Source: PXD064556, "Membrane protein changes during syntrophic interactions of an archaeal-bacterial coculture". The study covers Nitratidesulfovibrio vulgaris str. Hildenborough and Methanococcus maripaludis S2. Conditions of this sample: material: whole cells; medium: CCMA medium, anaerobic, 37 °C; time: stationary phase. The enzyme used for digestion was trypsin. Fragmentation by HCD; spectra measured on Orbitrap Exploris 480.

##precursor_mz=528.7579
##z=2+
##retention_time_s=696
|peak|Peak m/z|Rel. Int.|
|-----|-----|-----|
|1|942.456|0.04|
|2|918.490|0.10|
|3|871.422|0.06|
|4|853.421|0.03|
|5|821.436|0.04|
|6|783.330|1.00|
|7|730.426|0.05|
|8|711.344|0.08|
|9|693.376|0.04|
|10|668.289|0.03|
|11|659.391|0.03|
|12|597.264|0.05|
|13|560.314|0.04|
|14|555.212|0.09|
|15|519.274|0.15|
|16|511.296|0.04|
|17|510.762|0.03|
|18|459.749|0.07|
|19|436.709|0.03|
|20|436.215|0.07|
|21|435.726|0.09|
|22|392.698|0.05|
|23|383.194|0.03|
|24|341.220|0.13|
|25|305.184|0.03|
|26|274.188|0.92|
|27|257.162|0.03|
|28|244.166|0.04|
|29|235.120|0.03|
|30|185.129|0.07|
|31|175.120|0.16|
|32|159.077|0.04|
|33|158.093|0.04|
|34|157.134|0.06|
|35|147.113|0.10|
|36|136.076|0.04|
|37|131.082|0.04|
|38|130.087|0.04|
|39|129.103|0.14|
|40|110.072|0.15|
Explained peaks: 175.120 (y1+), 274.188 (y2+), 435.726 (y7++), 555.212 (b5+), 783.330 (b7+), 158.093 (y1-NH3+), 257.162 (y2-NH3+), 853.421 (y7-NH3+), 159.077 (a2+)
Proposed peptide: ADRN(-nh3)DIDVR
Estimated probability: 70%
Also possible: anything else (30%)
Measured neutral mass: 1055.501 Da